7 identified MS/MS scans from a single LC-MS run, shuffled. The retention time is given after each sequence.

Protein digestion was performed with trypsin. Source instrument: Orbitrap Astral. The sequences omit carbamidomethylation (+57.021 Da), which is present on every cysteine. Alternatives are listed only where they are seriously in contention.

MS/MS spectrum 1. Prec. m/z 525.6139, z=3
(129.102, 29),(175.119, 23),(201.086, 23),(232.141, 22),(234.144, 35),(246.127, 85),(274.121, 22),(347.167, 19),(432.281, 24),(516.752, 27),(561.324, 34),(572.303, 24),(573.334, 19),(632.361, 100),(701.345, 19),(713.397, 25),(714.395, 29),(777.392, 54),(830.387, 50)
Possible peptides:
1. NKVTEEEIAEVVSK | very strong
Fragment matches:
129.10 y1-18
201.09 AE internal
234.14 y2
432.28 y4
561.32 y5
572.30 b5
632.36 y6
701.35 b6
830.39 b7
RT: 21.9 min

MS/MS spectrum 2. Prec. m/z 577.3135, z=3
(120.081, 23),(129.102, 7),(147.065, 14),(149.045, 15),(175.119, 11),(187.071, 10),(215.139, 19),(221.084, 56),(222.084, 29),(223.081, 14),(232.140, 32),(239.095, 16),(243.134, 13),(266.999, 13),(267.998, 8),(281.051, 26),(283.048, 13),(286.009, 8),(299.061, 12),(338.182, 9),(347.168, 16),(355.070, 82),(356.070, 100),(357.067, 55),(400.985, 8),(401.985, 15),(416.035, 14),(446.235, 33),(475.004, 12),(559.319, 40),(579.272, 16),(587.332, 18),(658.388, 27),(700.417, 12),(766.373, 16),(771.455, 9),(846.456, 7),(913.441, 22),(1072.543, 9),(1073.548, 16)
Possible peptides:
1. RLIM(ox)GLADGEVLVDGR | very strong
Fragment matches:
175.12 y1
232.14 y2
347.17 y3
446.24 y4
559.32 y5
587.33 b5
658.39 y6
700.42 b6
771.46 b7
1072.54 b10
RT: 25.2 min

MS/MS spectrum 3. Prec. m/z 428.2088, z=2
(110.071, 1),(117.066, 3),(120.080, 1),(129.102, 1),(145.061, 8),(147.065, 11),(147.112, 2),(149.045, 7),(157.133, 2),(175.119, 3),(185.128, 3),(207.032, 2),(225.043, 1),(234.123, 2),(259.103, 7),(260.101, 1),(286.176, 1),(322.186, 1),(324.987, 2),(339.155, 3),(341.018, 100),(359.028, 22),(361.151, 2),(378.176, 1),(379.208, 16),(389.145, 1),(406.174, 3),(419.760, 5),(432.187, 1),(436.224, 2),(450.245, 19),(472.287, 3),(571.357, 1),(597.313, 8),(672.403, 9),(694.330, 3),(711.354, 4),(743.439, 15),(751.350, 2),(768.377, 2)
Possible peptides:
1. SGNFAGFR | very strong
Fragment matches:
117.07 a2
120.08 imm F
145.06 b2
175.12 y1
259.10 b3
322.19 y2
378.18 a4
379.21 y3
389.15 b4-17
406.17 b4
450.25 y4
597.31 y5
694.33 y6-17
711.35 y6
751.35 y7-17
768.38 y7
RT: 19.4 min

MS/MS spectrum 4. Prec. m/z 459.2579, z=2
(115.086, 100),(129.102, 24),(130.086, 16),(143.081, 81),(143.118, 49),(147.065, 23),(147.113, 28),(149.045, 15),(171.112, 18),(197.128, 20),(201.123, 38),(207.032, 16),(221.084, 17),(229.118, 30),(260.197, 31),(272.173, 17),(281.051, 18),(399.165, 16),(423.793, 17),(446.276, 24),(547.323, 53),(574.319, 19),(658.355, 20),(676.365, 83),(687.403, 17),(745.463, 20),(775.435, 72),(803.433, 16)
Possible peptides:
1. AAVETWLK | very strong
Fragment matches:
115.09 a2
129.10 y1-18
130.09 y1-17
143.08 b2
143.12 AV-28 internal
147.11 y1
171.11 AV internal
201.12 VE-28 internal
229.12 VE internal
260.20 y2
446.28 y3
547.32 y4
658.36 y5-18
676.37 y5
775.44 y6
RT: 23.1 min

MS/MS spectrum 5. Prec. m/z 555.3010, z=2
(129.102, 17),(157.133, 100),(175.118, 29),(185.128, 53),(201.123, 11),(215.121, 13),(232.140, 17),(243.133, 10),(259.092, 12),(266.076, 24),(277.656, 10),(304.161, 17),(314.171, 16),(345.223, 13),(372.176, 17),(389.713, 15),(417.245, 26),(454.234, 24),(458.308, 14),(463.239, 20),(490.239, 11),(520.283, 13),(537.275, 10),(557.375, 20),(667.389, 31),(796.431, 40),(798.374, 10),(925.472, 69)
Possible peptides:
1. ALEELHLER | very strong
Fragment matches:
157.13 a2
175.12 y1
185.13 b2
243.13 LE internal
259.09 EE internal
277.66 y4^2
304.16 y2
314.17 b3
372.18 LEE internal
389.71 y6-18^2
417.25 y3
454.23 y7-18^2
463.24 y7^2
537.28 y4-17
667.39 y5
796.43 y6
925.47 y7
RT: 20.2 min

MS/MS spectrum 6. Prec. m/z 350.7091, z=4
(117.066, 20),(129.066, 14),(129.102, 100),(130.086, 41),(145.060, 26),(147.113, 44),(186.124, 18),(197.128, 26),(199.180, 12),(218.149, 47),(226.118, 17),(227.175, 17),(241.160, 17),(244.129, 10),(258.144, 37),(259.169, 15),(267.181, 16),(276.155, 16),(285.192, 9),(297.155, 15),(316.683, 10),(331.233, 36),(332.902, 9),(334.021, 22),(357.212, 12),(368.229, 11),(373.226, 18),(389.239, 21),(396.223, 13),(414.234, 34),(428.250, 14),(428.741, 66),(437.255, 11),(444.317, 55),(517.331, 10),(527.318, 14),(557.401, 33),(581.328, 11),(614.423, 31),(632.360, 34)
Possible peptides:
1. GKVEIQLDKIEK | very strong
Fragment matches:
129.10 y1-18
130.09 y1-17
147.11 y1
186.12 b2
244.13 DK internal
258.14 y2-18
259.17 y4^2
267.18 b3-18
276.16 y2
285.19 b3
316.68 y5^2
357.21 KVE internal
373.23 y6^2
389.24 y3
396.22 b4-18
414.23 b4
428.25 y7-18^2
428.74 y7-17^2
437.26 y7^2
517.33 y4
527.32 b5
632.36 y5
Probable co-eluting peptide: SGLILAK, 2+, precursor 351.23. Ions: b2 145.06, y2 218.15, y3 331.23, y4 444.32, y5 557.40, y6 614.42
RT: 19.2 min

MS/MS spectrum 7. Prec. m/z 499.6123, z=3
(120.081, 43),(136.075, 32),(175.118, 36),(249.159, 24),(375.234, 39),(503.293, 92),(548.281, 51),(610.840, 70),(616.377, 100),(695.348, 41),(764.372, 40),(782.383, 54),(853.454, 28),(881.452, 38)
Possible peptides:
1. RYIDFSVIQSLR | very strong
Fragment matches:
120.08 imm F
136.08 imm Y
175.12 y1
375.23 y3
503.29 y4
548.28 b4
616.38 y5
695.35 b5
764.37 b6-18
782.38 b6
853.45 a7
881.45 b7
RT: 28.8 min